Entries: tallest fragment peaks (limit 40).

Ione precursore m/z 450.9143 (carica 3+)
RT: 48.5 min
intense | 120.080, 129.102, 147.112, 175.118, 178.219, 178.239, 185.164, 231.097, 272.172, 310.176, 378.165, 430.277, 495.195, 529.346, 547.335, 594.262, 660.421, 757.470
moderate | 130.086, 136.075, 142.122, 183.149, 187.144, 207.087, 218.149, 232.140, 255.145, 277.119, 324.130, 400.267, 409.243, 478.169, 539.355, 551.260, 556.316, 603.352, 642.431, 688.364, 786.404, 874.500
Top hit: (carb)-GAGHEVPLFKPR
Est. probability: 80%
Also possible: none close
Neutral mass: 1349.721 Da
Ion assignments: 120.080 Imm-F, 175.118 y_1, 255.145 y_2-NH3, 272.172 y_2, 324.130 int(GHE), 400.267 y_3, 495.195 b_5, 547.335 y_4, 594.262 b_6, 660.421 y_5, 757.470 y_6

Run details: Biological source: Arabidopsis thaliana. Sample conditions: strain: Col-0; method: IP-MS, 140 min gradient, Orbitrap. The peptides come from proteins digested with trypsin. MS2 fragmentation method: HCD.